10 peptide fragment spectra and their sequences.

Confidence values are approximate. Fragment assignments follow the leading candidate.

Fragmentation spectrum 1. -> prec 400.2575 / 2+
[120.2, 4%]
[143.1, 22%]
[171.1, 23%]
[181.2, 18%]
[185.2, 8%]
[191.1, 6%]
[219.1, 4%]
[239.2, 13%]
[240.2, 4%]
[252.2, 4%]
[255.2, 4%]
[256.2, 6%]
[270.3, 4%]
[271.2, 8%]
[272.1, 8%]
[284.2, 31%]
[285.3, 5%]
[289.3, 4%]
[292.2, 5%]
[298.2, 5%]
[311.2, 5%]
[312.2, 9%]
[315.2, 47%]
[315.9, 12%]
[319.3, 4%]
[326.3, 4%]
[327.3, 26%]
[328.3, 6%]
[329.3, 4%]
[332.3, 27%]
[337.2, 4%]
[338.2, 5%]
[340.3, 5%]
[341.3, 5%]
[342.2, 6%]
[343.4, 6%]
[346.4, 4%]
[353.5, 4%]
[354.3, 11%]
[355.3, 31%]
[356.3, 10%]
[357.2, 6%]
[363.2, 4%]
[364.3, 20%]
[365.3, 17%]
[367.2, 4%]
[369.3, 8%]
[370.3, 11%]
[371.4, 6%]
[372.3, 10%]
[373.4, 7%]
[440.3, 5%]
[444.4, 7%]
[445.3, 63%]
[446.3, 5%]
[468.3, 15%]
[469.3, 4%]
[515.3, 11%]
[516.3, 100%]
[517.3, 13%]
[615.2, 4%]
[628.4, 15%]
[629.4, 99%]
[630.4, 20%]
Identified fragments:
120.2  imm. F
143.1  a(2)
171.1  b(2)
185.2  y(1)
256.2  a(3)
284.2  b(3)
315.2  y(5)++ or y(2)-NH3
327.3  a(4)
332.3  y(2)
337.2  b(4)-H2O
355.3  b(4)
356.3  b(4) M+1
440.3  a(5)
445.3  y(3)
446.3  y(3) M+1
468.3  b(5)
469.3  b(5) M+1
516.3  y(4)
517.3  y(4) M+1
629.4  y(5)
630.4  y(5) M+1
Candidate: GILAIFR(+10) - firm, 99%
Modifications: a heavy SILAC label on R7; Molecular formula: C32[13C]6H64N6[15N]4O8; Calculated monoisotopic mass: 798.4991 Da; Share of listed intensity explained: 64%; Protein match: Leiomodin-1 (LMOD1, P29536); Measured neutral mass: 798.500 Da; Stretches of unproven order: G1-I2

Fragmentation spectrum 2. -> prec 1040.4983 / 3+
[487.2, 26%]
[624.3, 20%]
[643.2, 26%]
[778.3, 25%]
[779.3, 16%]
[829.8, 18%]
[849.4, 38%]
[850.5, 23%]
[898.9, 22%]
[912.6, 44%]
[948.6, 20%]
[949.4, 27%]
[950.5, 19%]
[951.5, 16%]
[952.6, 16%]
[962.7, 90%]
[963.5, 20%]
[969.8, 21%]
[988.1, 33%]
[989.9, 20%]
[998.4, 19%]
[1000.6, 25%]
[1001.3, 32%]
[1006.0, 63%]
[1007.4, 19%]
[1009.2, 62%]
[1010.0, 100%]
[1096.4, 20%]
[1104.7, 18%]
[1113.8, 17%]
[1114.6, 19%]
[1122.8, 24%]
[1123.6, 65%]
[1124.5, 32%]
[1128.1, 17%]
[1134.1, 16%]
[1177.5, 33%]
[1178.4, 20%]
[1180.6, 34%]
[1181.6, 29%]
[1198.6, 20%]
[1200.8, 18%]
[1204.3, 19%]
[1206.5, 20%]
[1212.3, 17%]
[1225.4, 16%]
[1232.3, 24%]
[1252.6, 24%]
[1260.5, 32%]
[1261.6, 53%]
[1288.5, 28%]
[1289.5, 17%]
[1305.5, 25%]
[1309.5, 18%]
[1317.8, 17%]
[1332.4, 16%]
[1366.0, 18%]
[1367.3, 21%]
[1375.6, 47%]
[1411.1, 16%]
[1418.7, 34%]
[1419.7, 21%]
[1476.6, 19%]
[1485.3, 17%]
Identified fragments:
487.2  b(4)
778.3  y(6) or b(14)-H2O++
849.4  y(7)
850.5  y(7) M+1
898.9  b(16)-H2O++
962.7  y(25)+++ or y(8)
1001.3  b(9)-H2O
1177.5  y(10)
1178.4  y(10) M+1
1180.6  y(21)++
1204.3  b(11)
1260.5  y(22)++
1288.5  y(11)-NH3
1289.5  y(11)-NH3 M+1
1305.5  y(11)
1332.4  b(12)
1418.7  y(12)
1419.7  y(12) M+1
Candidate: AYHDLC(cam)DGSANQLQQLQSQLAHQTEQK(+8) - good, 90%
Modifications: carbamidomethylation on C6 and a heavy SILAC label on K27; Molecular formula: C123[13C]6H203N39[15N]2O47S; Calculated monoisotopic mass: 3118.4618 Da; Share of listed intensity explained: 30%; Protein match: Microtubule-actin cross-linking factor 1, isoforms 1/2/3/4/5 (MACF1, Q9UPN3); Measured neutral mass: 3118.473 Da; Stretches of unproven order: A1-D4, D7-N11, L13-Q15, S18-L20, A21-K27

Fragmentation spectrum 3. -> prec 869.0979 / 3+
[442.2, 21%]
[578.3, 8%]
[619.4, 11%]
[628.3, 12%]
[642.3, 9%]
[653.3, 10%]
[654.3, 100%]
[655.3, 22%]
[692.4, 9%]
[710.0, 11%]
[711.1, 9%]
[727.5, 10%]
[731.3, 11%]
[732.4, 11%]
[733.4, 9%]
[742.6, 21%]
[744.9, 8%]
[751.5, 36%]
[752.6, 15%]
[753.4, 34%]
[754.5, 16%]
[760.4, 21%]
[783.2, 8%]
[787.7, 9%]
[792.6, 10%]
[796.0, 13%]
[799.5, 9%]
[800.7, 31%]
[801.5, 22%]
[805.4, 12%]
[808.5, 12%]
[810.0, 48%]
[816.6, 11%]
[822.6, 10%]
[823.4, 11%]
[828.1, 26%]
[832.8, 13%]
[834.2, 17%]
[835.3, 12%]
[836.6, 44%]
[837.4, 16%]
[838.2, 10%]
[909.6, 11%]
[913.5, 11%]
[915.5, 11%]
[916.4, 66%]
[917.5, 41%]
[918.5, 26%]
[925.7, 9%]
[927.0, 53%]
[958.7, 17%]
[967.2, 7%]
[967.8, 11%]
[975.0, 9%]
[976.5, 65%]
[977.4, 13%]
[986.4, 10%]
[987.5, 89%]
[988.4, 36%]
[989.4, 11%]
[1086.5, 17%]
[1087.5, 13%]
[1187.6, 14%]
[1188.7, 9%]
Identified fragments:
442.2  y(4)
619.4  b(11)-H2O++
628.3  b(11)++
654.3  y(6)
655.3  y(6) M+1
710.0  b(12)++
731.3  b(6)
751.5  b(13)-H2O++
753.4  y(7)
754.5  y(7) M+1
760.4  b(13)++
810.0  b(14)++
836.6  b(15)-H2O++
916.4  y(8)
917.5  y(8) M+1
927.0  b(16)++
976.5  b(17)++
987.5  y(9)
988.4  y(9) M+1
1086.5  y(10)
1087.5  y(10) M+1
1187.6  y(11)
1188.7  y(11) M+1
Candidate: K(+8)THIQDNHDGTYTVAYVPDVTGR(+10) - good, 90%
Modifications: a heavy SILAC label on K1 and a heavy SILAC label on R23; Molecular formula: C100[13C]12H171N27[15N]6O38; Calculated monoisotopic mass: 2604.2687 Da; Share of listed intensity explained: 60%; Protein match: Filamin-A (FLNA, P21333); Measured neutral mass: 2604.272 Da; Stretches of unproven order: K1-D6, N7-T11, P18-D19, V20-R23

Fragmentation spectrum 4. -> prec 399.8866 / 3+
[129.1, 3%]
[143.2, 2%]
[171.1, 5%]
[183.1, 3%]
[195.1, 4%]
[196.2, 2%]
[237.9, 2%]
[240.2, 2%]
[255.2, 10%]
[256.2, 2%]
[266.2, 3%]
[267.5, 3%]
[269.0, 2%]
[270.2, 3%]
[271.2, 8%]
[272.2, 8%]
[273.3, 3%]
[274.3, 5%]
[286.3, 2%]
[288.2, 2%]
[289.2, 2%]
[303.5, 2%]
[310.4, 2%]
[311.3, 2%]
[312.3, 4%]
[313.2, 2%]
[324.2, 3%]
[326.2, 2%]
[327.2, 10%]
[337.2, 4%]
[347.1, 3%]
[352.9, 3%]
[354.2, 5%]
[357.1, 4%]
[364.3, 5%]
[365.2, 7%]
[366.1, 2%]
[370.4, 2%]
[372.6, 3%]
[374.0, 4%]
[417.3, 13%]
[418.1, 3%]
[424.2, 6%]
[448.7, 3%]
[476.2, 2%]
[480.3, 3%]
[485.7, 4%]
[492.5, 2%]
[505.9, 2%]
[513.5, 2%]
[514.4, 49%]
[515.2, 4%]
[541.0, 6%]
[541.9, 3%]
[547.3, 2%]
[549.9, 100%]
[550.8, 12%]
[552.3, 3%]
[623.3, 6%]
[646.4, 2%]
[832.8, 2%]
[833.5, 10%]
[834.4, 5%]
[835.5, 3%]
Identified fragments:
143.2  a(2)
171.1  b(2)
288.2  b(6)++
365.2  b(4)
366.1  b(4) M+1
417.3  y(7)++
424.2  y(3)
514.4  y(9)++
549.9  y(10)++
552.3  y(4)
623.3  y(5)
646.4  b(7)
833.5  y(7)
834.4  y(7) M+1
Candidate: VAGHPLAQNER(+6) - firm, 99%
Modifications: a heavy SILAC label on R11; Molecular formula: C44[13C]6H82N18O16; Calculated monoisotopic mass: 1196.6357 Da; Share of listed intensity explained: 54%; Protein match: Sorting nexin-3 (SNX3, O60493); Measured neutral mass: 1196.638 Da; Stretches of unproven order: G3-H4, P5-L6, N9-R11

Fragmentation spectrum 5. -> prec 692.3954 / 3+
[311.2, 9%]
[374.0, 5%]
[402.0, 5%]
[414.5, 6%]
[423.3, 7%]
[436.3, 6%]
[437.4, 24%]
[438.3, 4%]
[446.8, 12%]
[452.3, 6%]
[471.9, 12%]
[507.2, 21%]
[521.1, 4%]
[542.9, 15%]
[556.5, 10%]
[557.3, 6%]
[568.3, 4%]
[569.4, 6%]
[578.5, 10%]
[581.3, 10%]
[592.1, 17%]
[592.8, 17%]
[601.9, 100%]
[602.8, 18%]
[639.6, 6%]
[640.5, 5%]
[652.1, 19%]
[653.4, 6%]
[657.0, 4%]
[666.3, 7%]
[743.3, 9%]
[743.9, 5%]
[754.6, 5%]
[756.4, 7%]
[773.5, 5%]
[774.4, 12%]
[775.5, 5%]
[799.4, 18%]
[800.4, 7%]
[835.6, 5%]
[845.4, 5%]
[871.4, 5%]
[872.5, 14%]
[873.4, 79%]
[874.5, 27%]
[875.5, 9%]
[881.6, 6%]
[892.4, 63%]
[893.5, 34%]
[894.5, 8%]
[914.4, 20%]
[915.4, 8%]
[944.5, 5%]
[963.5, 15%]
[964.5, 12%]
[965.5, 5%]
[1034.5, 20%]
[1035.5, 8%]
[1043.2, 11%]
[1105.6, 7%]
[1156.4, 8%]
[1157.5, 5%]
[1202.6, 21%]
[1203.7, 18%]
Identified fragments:
437.4  b(8)++
446.8  y(8)++
452.3  y(4)
556.5  b(11)++
592.1  b(12)++
601.9  y(12)++
774.4  b(7)
775.5  b(7) M+1
845.4  a(8)
873.4  b(8)
874.5  b(8) M+1
892.4  y(8)
893.5  y(8) M+1
963.5  y(9)
1034.5  y(10)
1035.5  y(10) M+1
1105.6  y(11)
1202.6  y(12)
1203.7  y(12) M+1
Candidate: K(+8)R(+10)EEAAAVPAAAPDDLALLK(+8) - good, 90%
Modifications: a heavy SILAC label on K1, a heavy SILAC label on R2 and a heavy SILAC label on K20; Molecular formula: C72[13C]18H153N17[15N]8O29; Calculated monoisotopic mass: 2074.1633 Da; Share of listed intensity explained: 56%; Protein match: Protein LYRIC (MTDH, Q86UE4); Measured neutral mass: 2074.164 Da; Stretches of unproven order: K1-A7, P13-L16, A17-K20

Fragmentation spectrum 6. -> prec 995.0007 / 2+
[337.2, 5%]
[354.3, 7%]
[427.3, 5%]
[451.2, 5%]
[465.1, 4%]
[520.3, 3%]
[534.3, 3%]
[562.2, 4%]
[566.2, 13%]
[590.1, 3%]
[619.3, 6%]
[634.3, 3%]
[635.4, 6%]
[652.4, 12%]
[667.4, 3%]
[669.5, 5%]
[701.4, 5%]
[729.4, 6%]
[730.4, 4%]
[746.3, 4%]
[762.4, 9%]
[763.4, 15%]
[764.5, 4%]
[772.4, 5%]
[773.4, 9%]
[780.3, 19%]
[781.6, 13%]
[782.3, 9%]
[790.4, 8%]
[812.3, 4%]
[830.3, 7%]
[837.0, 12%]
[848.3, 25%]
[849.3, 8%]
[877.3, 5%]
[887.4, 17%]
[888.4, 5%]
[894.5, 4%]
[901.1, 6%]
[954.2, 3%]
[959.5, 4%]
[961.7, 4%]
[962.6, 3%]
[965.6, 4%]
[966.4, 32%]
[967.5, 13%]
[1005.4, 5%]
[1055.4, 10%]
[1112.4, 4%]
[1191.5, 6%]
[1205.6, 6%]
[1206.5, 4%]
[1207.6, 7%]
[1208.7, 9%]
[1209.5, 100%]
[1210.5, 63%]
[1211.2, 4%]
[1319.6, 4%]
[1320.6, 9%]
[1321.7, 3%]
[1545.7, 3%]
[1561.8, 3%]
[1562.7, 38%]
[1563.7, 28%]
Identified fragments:
427.3  b(4)
534.3  y(4)
634.3  b(6)-H2O
635.4  b(6)-NH3
652.4  b(6)
669.5  y(12)++
762.4  b(7)-H2O
763.4  b(7)-NH3
764.5  b(7)-NH3 M+1
772.4  y(6)-H2O
780.3  b(7)
790.4  y(6)
837.0  y(15)-H2O++
877.3  b(8)
887.4  y(7)
888.4  y(7) M+1
966.4  y(8)-H2O
967.5  y(8)-H2O M+1
1005.4  b(10)
1055.4  y(9)
1112.4  y(10)
1191.5  y(11)-H2O
1209.5  y(11)
1210.5  y(11) M+1
1319.6  y(12)-H2O
1320.6  y(12)-NH3
1321.7  y(12)-NH3 M+1
1545.7  y(14)-NH3
1562.7  y(14)
1563.7  y(14) M+1
Candidate: IGQQPQQPGAPPQQDYTK(+8) - firm, 99%
Modifications: a heavy SILAC label on K18; Molecular formula: C80[13C]6H133N23[15N]2O29; Calculated monoisotopic mass: 1987.9843 Da; Share of listed intensity explained: 68%; Protein match: Far upstream element-binding protein 2 (KHSRP, Q92945); Measured neutral mass: 1987.987 Da; Stretches of unproven order: I1-Q4, P5-Q6, D15-K18

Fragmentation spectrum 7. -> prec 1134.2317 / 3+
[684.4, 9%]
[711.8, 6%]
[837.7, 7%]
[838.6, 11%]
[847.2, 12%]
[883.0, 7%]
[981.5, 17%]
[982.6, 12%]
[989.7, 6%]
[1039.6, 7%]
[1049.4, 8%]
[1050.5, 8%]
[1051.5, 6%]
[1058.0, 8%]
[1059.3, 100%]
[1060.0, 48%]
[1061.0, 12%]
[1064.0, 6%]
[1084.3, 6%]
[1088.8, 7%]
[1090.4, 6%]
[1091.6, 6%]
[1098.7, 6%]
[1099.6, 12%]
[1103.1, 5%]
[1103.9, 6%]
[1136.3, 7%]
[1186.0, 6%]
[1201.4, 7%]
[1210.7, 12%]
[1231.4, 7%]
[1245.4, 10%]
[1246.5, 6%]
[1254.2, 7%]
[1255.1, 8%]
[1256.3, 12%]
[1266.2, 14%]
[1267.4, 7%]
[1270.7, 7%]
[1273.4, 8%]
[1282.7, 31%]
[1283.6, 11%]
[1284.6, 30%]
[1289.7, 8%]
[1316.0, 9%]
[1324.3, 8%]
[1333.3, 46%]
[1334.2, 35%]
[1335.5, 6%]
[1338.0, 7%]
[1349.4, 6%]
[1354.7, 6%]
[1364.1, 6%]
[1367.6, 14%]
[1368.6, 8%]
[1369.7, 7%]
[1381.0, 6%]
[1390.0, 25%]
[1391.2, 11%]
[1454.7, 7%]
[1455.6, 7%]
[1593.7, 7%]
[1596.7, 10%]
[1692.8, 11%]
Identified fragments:
684.4  y(12)++
847.2  y(15)++
981.5  y(8)
982.6  y(8) M+1
1059.3  y(19)++
1210.7  y(22)++ or b(23)++
1270.7  y(11)
1282.7  y(24)++
1284.6  b(12)
1333.3  y(25)++
1367.6  y(12) or b(26)++
1390.0  y(26)++
1454.7  y(13)
1455.6  y(13) M+1
1593.7  b(15)
1692.8  y(15)
Candidate: SSFDWLTGSSTDPLVDHTSPSSDSLLFAHK(+4)R(+6) - good, 90%
Modifications: a SILAC label on K30 and a heavy SILAC label on R31; Molecular formula: C143[13C]6H220[2H]4N40O51; Calculated monoisotopic mass: 3399.6616 Da; Share of listed intensity explained: 44%; Protein match: DNA-dependent protein kinase catalytic subunit (PRKDC, P78527); Measured neutral mass: 3399.673 Da; Stretches of unproven order: S1-W5, G8-D12, P13-V15, H17-T18, S21-D23, S24-R31

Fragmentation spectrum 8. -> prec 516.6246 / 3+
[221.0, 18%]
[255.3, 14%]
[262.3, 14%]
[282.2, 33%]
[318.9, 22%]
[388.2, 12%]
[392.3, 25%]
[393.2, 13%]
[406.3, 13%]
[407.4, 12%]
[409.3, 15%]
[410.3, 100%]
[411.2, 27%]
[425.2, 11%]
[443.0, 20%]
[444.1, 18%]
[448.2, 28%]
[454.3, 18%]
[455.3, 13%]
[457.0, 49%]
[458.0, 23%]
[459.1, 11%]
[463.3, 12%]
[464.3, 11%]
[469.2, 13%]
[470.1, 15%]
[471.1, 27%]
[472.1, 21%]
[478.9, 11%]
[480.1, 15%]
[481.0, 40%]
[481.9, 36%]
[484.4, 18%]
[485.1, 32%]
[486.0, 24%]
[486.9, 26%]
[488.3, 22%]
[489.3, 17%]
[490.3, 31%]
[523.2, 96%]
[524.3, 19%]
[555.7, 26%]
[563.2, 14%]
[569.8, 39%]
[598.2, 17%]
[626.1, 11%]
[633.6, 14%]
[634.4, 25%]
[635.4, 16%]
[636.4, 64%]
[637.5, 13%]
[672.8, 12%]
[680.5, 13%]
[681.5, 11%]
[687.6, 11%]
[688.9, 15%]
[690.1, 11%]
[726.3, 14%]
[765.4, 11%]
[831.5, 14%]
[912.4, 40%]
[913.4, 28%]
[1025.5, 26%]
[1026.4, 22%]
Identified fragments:
262.3  y(4)++
282.2  y(2)
392.3  b(7)++ or y(3)-H2O
410.3  y(3)
411.2  y(3) M+1
457.0  b(8)++
523.2  y(4)
524.3  y(4) M+1
569.8  b(10)++
636.4  y(5)
637.5  y(5) M+1
726.3  b(6)
765.4  y(6)
912.4  b(8)
913.4  b(8) M+1
1025.5  b(9)
Candidate: LLHAQYGELIQPR(+10) - firm, 99%
Modifications: a heavy SILAC label on R13; Molecular formula: C64[13C]6H112N16[15N]4O19; Calculated monoisotopic mass: 1546.8495 Da; Share of listed intensity explained: 41%; Protein match: Serine/threonine-protein kinase SMG1 (SMG1, Q96Q15); Measured neutral mass: 1546.852 Da; Stretches of unproven order: L1-Y6, P12-R13

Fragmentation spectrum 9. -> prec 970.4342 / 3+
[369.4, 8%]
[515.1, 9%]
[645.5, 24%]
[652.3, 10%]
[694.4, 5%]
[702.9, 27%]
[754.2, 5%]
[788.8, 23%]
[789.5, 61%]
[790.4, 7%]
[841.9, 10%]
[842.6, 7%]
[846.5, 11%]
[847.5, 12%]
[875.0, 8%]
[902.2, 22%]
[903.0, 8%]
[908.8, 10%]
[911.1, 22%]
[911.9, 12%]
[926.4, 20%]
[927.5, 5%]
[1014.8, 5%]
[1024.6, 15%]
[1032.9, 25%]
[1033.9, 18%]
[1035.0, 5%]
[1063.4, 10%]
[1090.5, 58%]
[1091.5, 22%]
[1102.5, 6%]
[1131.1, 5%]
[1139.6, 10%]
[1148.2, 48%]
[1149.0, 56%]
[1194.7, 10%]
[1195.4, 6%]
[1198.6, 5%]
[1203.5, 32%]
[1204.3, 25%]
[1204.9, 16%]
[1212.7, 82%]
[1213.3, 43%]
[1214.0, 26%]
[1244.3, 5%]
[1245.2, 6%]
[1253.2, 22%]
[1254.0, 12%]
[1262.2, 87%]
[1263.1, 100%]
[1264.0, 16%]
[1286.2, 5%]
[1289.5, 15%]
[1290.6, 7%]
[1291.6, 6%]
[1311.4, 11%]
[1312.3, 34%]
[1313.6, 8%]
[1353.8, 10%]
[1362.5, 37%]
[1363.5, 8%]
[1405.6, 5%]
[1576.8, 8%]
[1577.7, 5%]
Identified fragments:
369.4  b(4)-H2O
515.1  y(5)
645.5  y(11)++
652.3  y(6)
702.9  y(12)++
788.8  y(14)++
789.5  y(7)
790.4  y(7) M+1
841.9  y(22)+++
846.5  y(15)++
875.0  y(23)+++
908.8  y(24)+++
911.1  y(16)++
926.4  y(8)
927.5  y(8) M+1
1032.9  y(18)++
1063.4  y(9)
1090.5  y(19)++
1148.2  y(20)++
1203.5  y(21)-H2O++
1212.7  y(21)++
1253.2  y(22)-H2O++
1262.2  y(22)++
1289.5  y(11)
1290.6  y(11) M+1
1362.5  y(24)++
1576.8  y(14)
1577.7  y(14) M+1
Candidate: SVTVVEDDEDEDGDDLLHHHHVSGSR(+10) - firm, 99%
Modifications: a heavy SILAC label on R26; Molecular formula: C112[13C]6H179N33[15N]4O49; Calculated monoisotopic mass: 2908.2735 Da; Share of listed intensity explained: 55%; Protein match: Isoform C of Prelamin-A/C (LMNA, P02545-2); Measured neutral mass: 2908.281 Da; Stretches of unproven order: S1-V2, E9-D10, G13-D14, V22-R26

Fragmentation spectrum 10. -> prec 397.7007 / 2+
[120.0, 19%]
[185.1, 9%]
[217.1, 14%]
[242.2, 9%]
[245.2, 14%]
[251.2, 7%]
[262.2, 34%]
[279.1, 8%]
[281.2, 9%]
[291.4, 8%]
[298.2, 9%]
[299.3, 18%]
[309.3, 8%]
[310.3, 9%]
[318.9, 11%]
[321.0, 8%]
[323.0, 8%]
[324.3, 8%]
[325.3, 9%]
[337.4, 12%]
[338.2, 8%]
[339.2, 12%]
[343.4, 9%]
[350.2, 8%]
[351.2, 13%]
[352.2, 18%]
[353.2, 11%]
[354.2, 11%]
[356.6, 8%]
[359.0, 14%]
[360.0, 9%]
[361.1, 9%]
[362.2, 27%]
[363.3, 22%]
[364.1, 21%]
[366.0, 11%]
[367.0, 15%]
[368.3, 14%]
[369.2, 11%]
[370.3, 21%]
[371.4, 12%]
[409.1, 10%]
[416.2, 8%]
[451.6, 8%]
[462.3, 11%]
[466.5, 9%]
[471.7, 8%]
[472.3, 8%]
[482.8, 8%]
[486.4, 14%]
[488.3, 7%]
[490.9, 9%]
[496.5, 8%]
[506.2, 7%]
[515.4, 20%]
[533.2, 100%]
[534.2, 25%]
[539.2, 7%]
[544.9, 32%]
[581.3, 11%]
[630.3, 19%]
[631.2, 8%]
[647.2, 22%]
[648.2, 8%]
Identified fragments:
242.2  y(2)
245.2  b(2)-NH3
262.2  b(2)
299.3  y(3)
409.1  b(3)
533.2  y(5)
534.2  y(5) M+1
647.2  y(6)
648.2  y(6) M+1
Candidate: FNFSGSK(+8) - firm, 98%
Modifications: a heavy SILAC label on K7; Molecular formula: C30[13C]6H51N7[15N]2O11; Calculated monoisotopic mass: 793.3850 Da; Share of listed intensity explained: 27%; Protein match: Neuroblast differentiation-associated protein AHNAK (AHNAK, Q09666); Measured neutral mass: 793.387 Da; Stretches of unproven order: S6-K7

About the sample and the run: The biological source of the sample is Homo sapiens. Recorded for this sample: strain: RPE-1; material: cell lysate; extract: GFP nanotrap immunoprecipitation; silac channels: GFP (light), GFP-SNX3 (medium), GFP-SNX12 (heavy). Digestion: trypsin. The mass spectrometer used was LTQ Orbitrap Velos, with CID as the fragmentation method. Fragment tolerance: 0.5 m/z.